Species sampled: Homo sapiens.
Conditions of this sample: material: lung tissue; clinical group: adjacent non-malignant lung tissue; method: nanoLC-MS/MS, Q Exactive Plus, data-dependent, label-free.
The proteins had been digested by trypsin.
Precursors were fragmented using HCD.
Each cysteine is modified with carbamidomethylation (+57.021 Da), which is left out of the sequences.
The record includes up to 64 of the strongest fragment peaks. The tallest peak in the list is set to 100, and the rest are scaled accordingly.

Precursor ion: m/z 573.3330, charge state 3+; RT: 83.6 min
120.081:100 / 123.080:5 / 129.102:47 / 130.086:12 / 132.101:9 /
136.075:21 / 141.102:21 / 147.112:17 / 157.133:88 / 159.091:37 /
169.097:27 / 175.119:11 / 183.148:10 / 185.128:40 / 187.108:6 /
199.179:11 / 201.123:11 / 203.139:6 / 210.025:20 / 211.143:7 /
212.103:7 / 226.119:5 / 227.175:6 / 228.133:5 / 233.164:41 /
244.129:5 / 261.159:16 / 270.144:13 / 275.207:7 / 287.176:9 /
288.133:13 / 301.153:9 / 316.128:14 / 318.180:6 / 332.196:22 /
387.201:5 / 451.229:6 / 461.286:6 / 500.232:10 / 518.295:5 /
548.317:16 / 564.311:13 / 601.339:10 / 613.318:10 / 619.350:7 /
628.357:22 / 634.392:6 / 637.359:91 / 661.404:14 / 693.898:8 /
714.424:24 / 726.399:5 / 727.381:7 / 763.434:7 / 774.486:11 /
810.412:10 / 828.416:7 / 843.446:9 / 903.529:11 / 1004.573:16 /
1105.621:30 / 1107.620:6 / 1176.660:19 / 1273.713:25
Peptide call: ALFLPATTEILSWKK
Probability: 99%
Elemental formula: C83H132N18O21
Monoisotopic mass: 1716.9814 Da
Explained intensity: 77%
From protein: Microtubule-actin cross-linking factor 1, isoforms 1/2/3/4/5 (MACF1, Q9UPN3)
Taxon: Homo sapiens
Fragment annotation:
120.081 → immonium F
129.102 → y1-H2O
130.086 → y1-NH3
141.102 → internal-PA-CO
147.112 → y1
157.133 → a2
159.091 → immonium W
169.097 → internal-PA
183.148 → internal-LP-CO
185.128 → b2
199.179 → internal-IL-CO
201.123 → internal-LS
211.143 → internal-LP
227.175 → internal-IL
233.164 → internal-LF-CO
261.159 → internal-LF
270.144 → internal-PAT
275.207 → y2
332.196 → b3
387.201 → internal-LSW
461.286 → y3
500.232 → internal-PATTE
548.317 → y4
613.318 → internal-PATTEI
628.357 → y11-H2O^2
637.359 → y11^2
661.404 → y5
693.898 → y12^2
714.424 → b7
774.486 → y6
903.529 → y7
1004.573 → y8
1105.621 → y9
1176.660 → y10
1273.713 → y11